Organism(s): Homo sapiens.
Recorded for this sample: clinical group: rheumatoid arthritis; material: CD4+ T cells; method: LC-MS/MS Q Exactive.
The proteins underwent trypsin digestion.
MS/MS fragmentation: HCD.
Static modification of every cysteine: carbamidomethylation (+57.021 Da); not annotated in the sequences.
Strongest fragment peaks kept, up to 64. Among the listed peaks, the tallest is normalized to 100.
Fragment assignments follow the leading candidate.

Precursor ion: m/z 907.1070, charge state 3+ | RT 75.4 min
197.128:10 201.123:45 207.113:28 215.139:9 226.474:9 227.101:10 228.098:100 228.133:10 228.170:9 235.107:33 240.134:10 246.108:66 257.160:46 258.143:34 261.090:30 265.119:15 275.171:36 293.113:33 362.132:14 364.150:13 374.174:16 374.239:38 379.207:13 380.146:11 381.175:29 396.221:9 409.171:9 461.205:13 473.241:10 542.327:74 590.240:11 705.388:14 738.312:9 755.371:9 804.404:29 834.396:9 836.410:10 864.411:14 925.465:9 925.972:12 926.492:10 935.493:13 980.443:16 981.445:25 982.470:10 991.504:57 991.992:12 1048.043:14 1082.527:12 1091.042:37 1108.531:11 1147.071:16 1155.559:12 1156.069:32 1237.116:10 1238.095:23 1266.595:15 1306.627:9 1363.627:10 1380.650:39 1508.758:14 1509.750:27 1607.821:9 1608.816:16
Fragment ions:
228.098  b3-H2O
542.327  y5
246.108  b3
257.160  y2-H2O
201.123  int SL
1380.650  y12
374.239  y3
1091.042  y19^2+
275.171  y2
258.143  y2-NH3
235.107  int AY
293.113  int YE
1156.069  y20^2+ isotope
261.090  int ME
804.404  y14^2+
381.175  a4
207.113  int AY-CO
1509.750  y13 isotope
981.445  y8 isotope
374.174  int LME
1608.816  y14 isotope
1147.071  y20-NH3^2+
980.443  y8
1266.595  y11
265.119  int YE-CO
705.388  y6
362.132  int YES-H2O
1508.758  y13
461.205  int ESLM
364.150  int AYE
1155.559  y20^2+
925.972  y16^2+ isotope
1082.527  y19-NH3^2+
1108.531  y9
380.146  int YES
228.133  int VQ
982.470  y17-NH3^2+
1237.116  y21^2+
473.241  int MEIV
1363.627  y12-NH3
738.312  b7
1607.821  y14
228.170  int VK
925.465  y16^2+
396.221  int PAVQ
409.171  b4
Possible sequences:
  SSAYESLMEIVKNSAKDCYPAVQK with an M+1 precursor (probable)
PTMs: only the fixed ones; Formula: C117H188N30O40S2; Matched intensity: 81%; Bond coverage: 15 of 23; Protein: Importin subunit beta-1 (KPNB1, Q14974); Protein positions: 526-549; Taxon: Homo sapiens; Measured neutral mass: 2718.299 Da (M+1 peak)